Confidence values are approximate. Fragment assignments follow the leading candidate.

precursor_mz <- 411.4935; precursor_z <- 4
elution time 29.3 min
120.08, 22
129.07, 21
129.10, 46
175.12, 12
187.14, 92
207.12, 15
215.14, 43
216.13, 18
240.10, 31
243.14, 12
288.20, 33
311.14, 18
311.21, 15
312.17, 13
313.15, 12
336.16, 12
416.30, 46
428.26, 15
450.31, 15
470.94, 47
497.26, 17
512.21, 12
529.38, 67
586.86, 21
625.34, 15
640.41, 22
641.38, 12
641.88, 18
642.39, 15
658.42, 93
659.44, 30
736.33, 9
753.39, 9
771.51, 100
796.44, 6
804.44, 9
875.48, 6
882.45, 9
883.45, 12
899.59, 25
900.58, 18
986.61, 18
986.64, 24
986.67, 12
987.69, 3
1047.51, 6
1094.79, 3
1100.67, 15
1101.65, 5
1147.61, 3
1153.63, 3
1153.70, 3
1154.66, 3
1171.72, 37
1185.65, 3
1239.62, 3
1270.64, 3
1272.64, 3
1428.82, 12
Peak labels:
175.12  y1
187.14  a2
215.14  b2
288.20  y2
416.30  y3
450.31  y7^2
529.38  y4
640.41  y5-H2O
641.38  y11-H2O^2
641.88  y11-NH3^2
658.42  y5
771.51  y6
899.59  y7
986.64  y8
1100.67  y9
1153.70  y10-H2O
1171.72  y10
1428.82  y12
Proposed peptide: TLEQANSKLELKIR - 99%
Modifications: none; Mass error: +2.1 ppm; Bond coverage: 11 of 13; Measured neutral mass: 1641.945 Da

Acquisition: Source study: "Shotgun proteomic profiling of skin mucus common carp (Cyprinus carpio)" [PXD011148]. Organism: Cyprinus carpio. Sample conditions: material: skin mucus; treatment: Ichthyophthirius multifiliis exposure by cohabitation; time: 9 days post-exposure; group: exposed 9 days. The enzyme used for digestion was trypsin. What were the spectra measured on? TripleTOF 5600.